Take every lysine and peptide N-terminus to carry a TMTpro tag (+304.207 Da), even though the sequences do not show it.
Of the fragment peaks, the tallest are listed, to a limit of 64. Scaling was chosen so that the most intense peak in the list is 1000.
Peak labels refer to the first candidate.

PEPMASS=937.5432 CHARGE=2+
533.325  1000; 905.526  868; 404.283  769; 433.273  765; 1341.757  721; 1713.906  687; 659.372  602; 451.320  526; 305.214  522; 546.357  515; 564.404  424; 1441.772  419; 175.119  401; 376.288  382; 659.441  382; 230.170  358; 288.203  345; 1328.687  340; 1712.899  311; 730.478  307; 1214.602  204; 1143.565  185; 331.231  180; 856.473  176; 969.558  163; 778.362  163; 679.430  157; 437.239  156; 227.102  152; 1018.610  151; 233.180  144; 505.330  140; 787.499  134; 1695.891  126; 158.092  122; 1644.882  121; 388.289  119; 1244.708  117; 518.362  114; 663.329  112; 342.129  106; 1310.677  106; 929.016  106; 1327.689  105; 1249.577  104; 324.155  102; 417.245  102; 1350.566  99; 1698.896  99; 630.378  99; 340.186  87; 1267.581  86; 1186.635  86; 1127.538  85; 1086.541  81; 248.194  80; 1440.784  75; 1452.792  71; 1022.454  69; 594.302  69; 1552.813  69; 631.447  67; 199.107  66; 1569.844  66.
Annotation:
533.325 → b2
905.526 → y5
404.283 → b1
1341.757 → y9
451.320 → y1
305.214 → tag ion
564.404 → y2
376.288 → a1
856.473 → b5
969.558 → b6
679.430 → y3
437.239 → internal PPEL
1018.610 → y6
505.330 → a2
1244.708 → y8
342.129 → internal PED
1310.677 → b9
324.155 → internal EPP
630.378 → b3
340.186 → internal PEL
1452.792 → y10-H2O
Possible sequences:
* VEPPELPEDLK (prob. 0.99)
Mods: only the fixed ones
Elemental formula: C73[13C]14H142N14[15N]4O26
Intensity explained: 44%
Cleavages seen: 8 of 10
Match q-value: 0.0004
Protein match: Protein THEM6 (Them6, Q80ZW2)
Protein positions: 172-182
Taxon: Mus musculus
Precursor neutral mass: 1873.072 Da
Order not fixed by the main ion series: P4-E5, P7-E8

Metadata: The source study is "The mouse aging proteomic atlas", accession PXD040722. Taxonomy: Mus musculus. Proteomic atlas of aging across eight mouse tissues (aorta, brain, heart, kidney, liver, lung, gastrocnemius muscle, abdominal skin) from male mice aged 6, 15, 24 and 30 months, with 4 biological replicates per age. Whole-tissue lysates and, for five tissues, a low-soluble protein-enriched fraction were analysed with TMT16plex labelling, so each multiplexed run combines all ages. Peptides were generated by digestion with trypsin. Spectra were acquired on Orbitrap Fusion Lumos.